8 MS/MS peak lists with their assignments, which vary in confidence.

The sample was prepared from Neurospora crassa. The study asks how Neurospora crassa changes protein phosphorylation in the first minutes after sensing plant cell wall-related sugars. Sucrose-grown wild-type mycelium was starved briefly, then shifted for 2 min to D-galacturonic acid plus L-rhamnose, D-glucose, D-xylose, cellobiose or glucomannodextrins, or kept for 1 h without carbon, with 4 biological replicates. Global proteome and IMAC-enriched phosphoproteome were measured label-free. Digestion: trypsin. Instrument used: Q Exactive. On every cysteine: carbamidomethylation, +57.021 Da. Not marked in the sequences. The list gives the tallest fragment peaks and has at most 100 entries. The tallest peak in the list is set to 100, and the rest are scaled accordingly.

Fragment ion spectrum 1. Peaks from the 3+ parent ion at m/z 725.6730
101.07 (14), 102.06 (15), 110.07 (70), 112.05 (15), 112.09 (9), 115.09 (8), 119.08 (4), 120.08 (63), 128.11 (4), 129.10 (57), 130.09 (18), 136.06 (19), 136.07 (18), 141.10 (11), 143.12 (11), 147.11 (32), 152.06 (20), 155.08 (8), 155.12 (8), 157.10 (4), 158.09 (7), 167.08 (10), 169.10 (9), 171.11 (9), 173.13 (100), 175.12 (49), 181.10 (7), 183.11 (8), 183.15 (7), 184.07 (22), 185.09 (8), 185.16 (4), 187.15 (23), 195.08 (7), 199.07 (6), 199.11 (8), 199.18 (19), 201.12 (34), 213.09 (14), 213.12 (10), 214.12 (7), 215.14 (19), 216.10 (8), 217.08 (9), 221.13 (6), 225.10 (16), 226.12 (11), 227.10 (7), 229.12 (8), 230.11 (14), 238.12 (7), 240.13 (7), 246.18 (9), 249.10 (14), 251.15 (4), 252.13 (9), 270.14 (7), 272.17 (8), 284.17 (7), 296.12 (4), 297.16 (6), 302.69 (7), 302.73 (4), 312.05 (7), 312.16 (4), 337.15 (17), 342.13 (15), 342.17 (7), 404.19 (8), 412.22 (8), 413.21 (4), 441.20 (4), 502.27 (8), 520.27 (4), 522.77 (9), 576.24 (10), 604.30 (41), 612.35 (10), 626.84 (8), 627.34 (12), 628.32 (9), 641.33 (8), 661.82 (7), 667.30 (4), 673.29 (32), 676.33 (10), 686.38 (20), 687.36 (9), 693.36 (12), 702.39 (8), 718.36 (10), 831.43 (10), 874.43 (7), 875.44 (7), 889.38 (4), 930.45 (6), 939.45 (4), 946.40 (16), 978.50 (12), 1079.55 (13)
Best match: SIETDASPS(+79.97)KTFESLQAQR
Conf.: tentative, 60%
Other possibilities: SIETDAS(+79.97)PSKTFESLQAQR (doubtful, 30%)
Same sequence; the site is what is uncertain.
Protein: ZZ type zinc finger domain-containing protein (NCU04272, V5IMT4)
Peak labels, taking the likeliest candidate:
mz,ion
173.13,a2
120.08,Imm-F
175.12,y1
201.12,b2
102.06,Imm-E
101.07,Imm-Q
1079.55,y9
978.50,y8
831.43,y7
112.09,Imm-R-NH3
687.36,y12-H3PO4^2
502.27,y4
702.39,y6
183.11,b2-H2O
874.43,y16-H3PO4^2
158.09,y1-NH3
312.16,b3-H2O

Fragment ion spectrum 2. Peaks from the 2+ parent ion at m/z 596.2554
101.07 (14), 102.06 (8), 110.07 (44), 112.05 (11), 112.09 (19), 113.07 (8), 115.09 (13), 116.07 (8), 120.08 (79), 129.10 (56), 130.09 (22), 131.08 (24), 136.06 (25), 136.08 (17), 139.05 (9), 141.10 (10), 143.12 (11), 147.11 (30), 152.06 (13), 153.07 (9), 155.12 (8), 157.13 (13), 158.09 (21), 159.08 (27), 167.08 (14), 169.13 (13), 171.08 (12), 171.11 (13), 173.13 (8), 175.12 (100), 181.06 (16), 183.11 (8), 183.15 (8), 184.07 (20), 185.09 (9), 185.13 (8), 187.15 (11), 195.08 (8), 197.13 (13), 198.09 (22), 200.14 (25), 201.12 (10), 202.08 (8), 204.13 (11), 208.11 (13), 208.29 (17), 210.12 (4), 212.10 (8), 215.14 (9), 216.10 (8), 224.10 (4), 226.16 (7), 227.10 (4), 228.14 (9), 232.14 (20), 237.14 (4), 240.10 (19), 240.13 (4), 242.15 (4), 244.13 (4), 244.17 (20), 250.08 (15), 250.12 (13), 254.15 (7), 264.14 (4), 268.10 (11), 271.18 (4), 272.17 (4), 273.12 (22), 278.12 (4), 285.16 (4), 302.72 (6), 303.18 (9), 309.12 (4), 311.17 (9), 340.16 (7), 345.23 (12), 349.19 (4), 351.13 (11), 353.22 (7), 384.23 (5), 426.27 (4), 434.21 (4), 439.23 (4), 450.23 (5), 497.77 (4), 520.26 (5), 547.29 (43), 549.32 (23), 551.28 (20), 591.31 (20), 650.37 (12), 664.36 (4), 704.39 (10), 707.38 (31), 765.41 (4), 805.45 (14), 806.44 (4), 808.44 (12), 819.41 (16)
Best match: (+42.01)-SSS(+79.97)TGTGFLGR
Conf.: leaning, 70%
Other possibilities: (+42.01)-S(+79.97)SSTGTGFLGR (doubtful, 10%); (+42.01)-SS(+79.97)STGTGFLGR (doubtful, 10%); (+42.01)-SSST(+79.97)GTGFLGR (doubtful, 10%)
Same sequence; the site is what is uncertain.
Protein: AP-2 complex subunit alpha (NCU03440, Q1K5B2)
Peak labels, taking the likeliest candidate:
mz,ion
175.12,y1
120.08,Imm-F
707.38,y7
549.32,y5
198.09,GTG-H2O internal
158.09,y1-NH3
232.14,y2
112.09,Imm-R-NH3
650.37,y6
808.44,y8
345.23,y3
216.10,GTG internal
102.06,a1
439.23,y9-H3PO4^2

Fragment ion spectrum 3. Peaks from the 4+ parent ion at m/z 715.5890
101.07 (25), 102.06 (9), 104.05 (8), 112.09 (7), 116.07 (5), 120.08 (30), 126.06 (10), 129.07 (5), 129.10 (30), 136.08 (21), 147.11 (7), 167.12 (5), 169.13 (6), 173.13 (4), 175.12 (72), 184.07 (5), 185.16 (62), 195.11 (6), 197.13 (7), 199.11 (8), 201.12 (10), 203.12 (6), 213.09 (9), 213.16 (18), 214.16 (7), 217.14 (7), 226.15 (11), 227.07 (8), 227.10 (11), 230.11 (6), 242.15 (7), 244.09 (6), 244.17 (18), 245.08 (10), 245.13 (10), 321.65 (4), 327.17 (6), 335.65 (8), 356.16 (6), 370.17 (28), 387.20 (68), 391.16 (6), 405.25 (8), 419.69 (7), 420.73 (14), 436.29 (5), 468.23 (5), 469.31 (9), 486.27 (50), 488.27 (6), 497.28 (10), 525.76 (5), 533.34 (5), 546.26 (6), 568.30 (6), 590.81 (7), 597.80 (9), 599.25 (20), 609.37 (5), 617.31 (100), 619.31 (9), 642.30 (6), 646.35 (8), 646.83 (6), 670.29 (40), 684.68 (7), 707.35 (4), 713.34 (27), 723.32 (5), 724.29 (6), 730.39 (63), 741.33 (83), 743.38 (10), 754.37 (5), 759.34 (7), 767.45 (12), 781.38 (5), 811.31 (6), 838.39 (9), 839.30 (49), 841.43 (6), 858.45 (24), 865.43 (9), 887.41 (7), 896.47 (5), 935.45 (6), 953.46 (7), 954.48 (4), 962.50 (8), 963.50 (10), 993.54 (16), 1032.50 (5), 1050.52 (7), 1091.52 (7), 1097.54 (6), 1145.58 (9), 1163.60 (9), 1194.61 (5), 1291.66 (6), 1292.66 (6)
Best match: DSGRGGS(+79.97)AAPPPLKEGEDSLQIMVPDR
Conf.: tentative, 55%
Other possibilities: DS(+79.97)GRGGSAAPPPLKEGEDSLQIMVPDR (tentative, 45%)
Same sequence; the site is what is uncertain.
Protein: Far upstream element-binding protein 2 (NCU09352, Q7S2N6)
Peak labels, taking the likeliest candidate:
mz,ion
617.31,y5
741.33,b9-H3PO4
175.12,y1
387.20,y3
730.39,y6
486.27,y4
839.30,b9
670.29,b8-H3PO4
370.17,y3-NH3
101.07,Imm-Q
858.45,y7
599.25,b7-H3PO4
420.73,y7-H2O^2
245.08,ED internal
201.12,SL internal
245.13,IM internal
838.39,b10-H3PO4
1145.58,b13-H3PO4
102.06,Imm-E
213.09,PD internal
104.05,Imm-M
405.25,PPPL internal
335.65,b8-H3PO4^2
227.07,ED-H2O internal
962.50,y17^2
419.69,b10-H3PO4^2
214.16,LQ-CO internal
197.13,VP internal
112.09,Imm-R-NH3
242.15,LQ internal
217.14,IM-CO internal
841.43,y7-NH3
169.13,VP-CO internal
195.11,PP internal
811.31,a9
167.12,PP-CO internal
436.29,PPLK internal
533.34,PPPLK internal
173.13,SL-CO internal

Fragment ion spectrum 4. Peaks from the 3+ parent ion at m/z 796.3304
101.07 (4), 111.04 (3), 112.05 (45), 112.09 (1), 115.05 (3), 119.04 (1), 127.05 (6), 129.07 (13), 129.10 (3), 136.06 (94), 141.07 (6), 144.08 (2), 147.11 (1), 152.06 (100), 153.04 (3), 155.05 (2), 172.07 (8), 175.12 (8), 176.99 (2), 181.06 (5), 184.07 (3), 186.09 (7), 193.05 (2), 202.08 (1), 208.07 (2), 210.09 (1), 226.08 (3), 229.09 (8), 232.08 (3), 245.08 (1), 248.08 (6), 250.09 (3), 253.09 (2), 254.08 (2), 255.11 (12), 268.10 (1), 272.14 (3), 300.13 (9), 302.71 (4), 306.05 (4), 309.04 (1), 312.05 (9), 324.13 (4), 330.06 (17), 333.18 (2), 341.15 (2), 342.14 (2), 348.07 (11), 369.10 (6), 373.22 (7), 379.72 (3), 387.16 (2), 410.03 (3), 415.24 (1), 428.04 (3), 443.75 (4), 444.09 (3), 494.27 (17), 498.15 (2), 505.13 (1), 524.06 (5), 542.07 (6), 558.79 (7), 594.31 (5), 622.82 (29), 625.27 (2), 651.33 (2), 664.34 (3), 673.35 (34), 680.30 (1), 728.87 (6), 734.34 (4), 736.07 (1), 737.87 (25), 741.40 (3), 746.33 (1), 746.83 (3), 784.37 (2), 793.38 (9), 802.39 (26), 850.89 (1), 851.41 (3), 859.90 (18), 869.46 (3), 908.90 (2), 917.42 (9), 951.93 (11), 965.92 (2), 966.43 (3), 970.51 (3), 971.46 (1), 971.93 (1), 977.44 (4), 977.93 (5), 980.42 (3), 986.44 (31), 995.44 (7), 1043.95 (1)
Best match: AGGNSS(+79.97)DDEETGAETGAGTARPTR
Conf.: confident, 98%
Other possibilities: none found
Explained intensity: 38%; Protein: SEP-domain-containing protein (NCU01100, Q1K877); Stretches of unproven order: A1-G2, G18-R21, P22-T23
Peak labels:
mz,ion
673.35,y14^2
622.82,y13^2
802.39,y16^2
737.87,y15^2
859.90,y17^2
494.27,y10^2
129.07,b2
951.93,y19-H3PO4^2
793.38,y16-H2O^2
300.13,b4
917.42,y18^2
229.09,GGN internal
175.12,y1
186.09,b3
373.22,y3
558.79,y11^2
995.44,y20-H3PO4^2
728.87,y15-H2O^2
594.31,y12^2
443.75,y9^2
101.07,a2
741.40,y7-NH3
272.14,a4
970.51,y10-NH3
869.46,y9-NH3
379.72,y7^2
664.34,y14-H2O^2
908.90,y18-NH3^2
387.16,b5
850.89,y17-H2O^2
415.24,y8^2
112.09,Imm-R-NH3

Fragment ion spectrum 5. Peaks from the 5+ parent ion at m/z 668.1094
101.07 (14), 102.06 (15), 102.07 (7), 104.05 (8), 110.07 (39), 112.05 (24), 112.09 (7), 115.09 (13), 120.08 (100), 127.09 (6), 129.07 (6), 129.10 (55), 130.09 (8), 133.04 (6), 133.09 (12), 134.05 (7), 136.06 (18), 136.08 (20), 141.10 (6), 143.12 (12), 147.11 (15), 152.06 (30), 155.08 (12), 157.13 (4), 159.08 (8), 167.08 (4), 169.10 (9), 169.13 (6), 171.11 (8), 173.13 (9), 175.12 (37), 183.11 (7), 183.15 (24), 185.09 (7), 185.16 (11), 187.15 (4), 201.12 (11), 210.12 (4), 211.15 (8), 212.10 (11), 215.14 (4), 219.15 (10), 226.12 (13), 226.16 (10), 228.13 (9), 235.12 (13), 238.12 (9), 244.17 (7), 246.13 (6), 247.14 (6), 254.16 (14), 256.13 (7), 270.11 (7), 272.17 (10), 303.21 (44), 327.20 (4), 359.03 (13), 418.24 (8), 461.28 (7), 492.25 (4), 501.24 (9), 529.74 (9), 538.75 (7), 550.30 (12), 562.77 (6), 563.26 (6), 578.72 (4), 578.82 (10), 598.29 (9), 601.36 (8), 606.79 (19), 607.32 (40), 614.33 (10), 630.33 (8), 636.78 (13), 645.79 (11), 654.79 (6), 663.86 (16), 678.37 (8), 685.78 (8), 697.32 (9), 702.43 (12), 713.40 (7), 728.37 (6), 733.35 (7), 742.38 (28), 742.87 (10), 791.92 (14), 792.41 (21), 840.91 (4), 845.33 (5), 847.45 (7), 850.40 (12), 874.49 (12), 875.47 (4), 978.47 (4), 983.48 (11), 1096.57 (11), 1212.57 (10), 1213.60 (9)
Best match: RPNS(+79.97)TGHGPDGMTPGTPLSALPHQGYPDDKR
Conf.: tentative, 55%
Other possibilities: RPNST(+79.97)GHGPDGMTPGTPLSALPHQGYPDDKR (doubtful, 25%); RPNSTGHGPDGMT(+79.97)PGTPLSALPHQGYPDDKR (doubtful, 5%)
Same sequence; the site is what is uncertain.
Protein: Zn(2)-C6 fungal-type domain-containing protein (NCU04663, Q7S3B2)
Peak labels, taking the likeliest candidate:
mz,ion
303.21,y2
110.07,Imm-H
175.12,y1
742.38,y13^2
136.08,Imm-Y
606.79,y10^2
254.16,b2
101.07,Imm-Q
850.40,y7
645.79,b13-H3PO4^2
1212.57,y10
238.12,TPG-H2O internal
529.74,b11-H3PO4^2
630.33,y5
418.24,y3
104.05,Imm-M
685.78,b13-H2O^2
733.35,y13-H2O^2
112.09,Imm-R-NH3
270.11,GPD internal
256.13,TPG internal
847.45,y15^2
578.72,b11^2
978.47,y8

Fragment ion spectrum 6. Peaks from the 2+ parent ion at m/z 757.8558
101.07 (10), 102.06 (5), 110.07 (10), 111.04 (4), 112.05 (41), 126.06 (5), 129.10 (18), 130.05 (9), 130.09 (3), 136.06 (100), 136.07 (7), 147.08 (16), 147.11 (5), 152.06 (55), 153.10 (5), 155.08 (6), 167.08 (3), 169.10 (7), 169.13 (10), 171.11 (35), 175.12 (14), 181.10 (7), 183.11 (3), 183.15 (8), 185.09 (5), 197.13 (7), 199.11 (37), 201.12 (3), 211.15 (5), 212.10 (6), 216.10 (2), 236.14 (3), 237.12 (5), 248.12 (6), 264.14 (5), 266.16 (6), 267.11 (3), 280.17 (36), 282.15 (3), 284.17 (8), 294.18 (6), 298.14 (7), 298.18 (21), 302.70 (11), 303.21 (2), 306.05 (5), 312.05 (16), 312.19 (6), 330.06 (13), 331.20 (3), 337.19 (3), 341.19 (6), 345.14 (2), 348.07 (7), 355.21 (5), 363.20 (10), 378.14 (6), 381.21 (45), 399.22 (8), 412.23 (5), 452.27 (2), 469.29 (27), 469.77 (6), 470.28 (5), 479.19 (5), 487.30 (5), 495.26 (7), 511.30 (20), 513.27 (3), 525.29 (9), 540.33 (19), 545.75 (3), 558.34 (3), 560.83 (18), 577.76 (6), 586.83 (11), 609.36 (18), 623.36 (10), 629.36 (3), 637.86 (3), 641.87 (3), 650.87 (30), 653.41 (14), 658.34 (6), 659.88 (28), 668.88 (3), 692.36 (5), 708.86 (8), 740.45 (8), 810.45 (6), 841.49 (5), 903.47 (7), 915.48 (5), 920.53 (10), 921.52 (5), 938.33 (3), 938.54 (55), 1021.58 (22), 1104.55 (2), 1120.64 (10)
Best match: TPVT(+79.97)PTSIAPS(+79.97)RK
Conf.: leaning, 70%
Other possibilities: TPVT(+79.97)PTS(+79.97)IAPSRK (doubtful, 25%)
Same sequence; the site is what is uncertain.
Protein: Transmembrane protein (NCU03263, Q7SEG5)
Peak labels, taking the likeliest candidate:
mz,ion
938.54,y9-H3PO4
381.21,b4-H3PO4
199.11,b2
280.17,b3-H2O
171.11,a2
469.29,y4-H3PO4
298.18,b3
540.33,y5-H3PO4
129.10,y1-H2O
653.41,y6-H3PO4
740.45,y7-H3PO4
708.86,precursor-H3PO4^2
399.22,PTSI internal
181.10,b2-H2O
658.34,y12-H3PO4^2
378.14,PVT(+79.97) internal
469.77,y9-H3PO4^2
841.49,y8-H3PO4
479.19,b4
147.11,y1
130.09,y1-NH3
303.21,y2

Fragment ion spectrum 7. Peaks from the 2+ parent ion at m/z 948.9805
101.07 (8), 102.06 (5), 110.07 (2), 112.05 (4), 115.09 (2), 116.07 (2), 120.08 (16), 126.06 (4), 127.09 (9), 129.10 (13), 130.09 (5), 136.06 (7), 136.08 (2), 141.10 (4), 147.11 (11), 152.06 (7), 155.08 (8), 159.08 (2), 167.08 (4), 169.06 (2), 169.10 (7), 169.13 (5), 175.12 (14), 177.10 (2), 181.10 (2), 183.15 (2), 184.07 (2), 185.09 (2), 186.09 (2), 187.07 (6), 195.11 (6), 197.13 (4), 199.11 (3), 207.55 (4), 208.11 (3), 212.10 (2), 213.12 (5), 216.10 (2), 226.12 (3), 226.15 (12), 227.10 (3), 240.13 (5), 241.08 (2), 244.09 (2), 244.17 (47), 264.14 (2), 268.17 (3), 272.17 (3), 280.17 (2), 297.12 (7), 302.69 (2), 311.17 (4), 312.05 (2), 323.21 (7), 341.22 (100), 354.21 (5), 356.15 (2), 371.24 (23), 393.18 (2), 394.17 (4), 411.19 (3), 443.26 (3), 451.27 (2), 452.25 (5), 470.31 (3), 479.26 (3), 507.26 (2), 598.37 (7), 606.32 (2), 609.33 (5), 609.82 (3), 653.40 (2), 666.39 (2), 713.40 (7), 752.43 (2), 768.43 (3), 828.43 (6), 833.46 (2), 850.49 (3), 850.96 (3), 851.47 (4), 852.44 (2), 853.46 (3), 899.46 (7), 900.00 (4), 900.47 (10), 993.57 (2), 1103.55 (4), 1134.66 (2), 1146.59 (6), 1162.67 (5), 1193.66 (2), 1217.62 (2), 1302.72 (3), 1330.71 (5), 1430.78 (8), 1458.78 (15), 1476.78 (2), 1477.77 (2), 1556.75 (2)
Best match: (+42.01)-ANS(+79.97)PLVARPTDALQPPK
Conf.: confident, 98%
Other possibilities: none found
Explained intensity: 50%; Protein: Serine/threonine-protein kinase (prk-3, Q1K6P8); Stretches of unproven order: A1-V6, A7-T10, A12-Q14
Peak labels:
mz,ion
341.22,y3
244.17,y2
1458.78,b14-H3PO4
129.10,y1-H2O
226.15,y2-H2O
147.11,y1
101.07,Imm-Q
323.21,y3-H2O
297.12,b3-H3PO4
195.11,PP internal
1146.59,b11-H3PO4
187.07,DA internal
130.09,y1-NH3
452.25,y4-NH3
1330.71,b13-H3PO4
394.17,b4-H3PO4
900.00,precursor-H3PO4^2
851.47,y8-H2O
768.43,y7
226.12,QP internal
199.11,PT internal
451.27,y4-H2O
159.08,DA-CO internal
833.46,b8-H3PO4
507.26,b5-H3PO4
1556.75,b14
1193.66,y11
606.32,b6-H3PO4
653.40,y6
181.10,PT-H2O internal
1217.62,b12-H3PO4
852.44,y8-NH3

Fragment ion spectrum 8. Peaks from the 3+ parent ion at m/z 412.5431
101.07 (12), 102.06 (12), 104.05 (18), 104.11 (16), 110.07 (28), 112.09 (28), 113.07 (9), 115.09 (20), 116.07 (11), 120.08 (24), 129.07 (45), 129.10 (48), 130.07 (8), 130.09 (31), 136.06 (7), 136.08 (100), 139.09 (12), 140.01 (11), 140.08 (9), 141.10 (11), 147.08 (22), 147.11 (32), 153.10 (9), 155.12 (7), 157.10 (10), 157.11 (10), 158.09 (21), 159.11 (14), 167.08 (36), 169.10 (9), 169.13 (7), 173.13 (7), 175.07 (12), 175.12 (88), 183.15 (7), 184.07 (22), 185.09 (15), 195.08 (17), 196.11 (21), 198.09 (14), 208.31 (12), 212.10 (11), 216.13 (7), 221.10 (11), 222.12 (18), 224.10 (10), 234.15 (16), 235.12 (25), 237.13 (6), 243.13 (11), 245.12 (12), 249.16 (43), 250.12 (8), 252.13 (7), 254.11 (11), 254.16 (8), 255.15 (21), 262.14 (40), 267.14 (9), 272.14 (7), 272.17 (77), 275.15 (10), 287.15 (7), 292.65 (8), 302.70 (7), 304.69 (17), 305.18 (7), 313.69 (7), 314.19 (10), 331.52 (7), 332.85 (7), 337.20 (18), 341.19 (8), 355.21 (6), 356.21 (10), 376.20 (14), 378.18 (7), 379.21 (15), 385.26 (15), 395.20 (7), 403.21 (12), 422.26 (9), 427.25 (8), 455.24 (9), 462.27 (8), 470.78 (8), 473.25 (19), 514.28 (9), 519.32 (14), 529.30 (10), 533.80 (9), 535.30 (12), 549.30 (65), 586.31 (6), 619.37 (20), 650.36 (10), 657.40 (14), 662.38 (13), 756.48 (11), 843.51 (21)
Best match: AGS(+79.97)PSVGRPSLK
Conf.: fairly confident, 85%
Other possibilities: none found
Explained intensity: 18%; Protein: MIT domain-containing protein (NCU05926, Q7S0P7); Stretches of unproven order: A1-G2, G7-L11
Peak labels:
mz,ion
129.10,y1-H2O
129.07,b2
147.11,y1
130.09,y1-NH3
112.09,Imm-R-NH3
843.51,y8
657.40,y6
198.09,b3-H3PO4
101.07,a2
756.48,y7
314.19,y9^3
422.26,y8^2
533.80,y11-H3PO4^2
470.78,y9^2
462.27,y9-NH3^2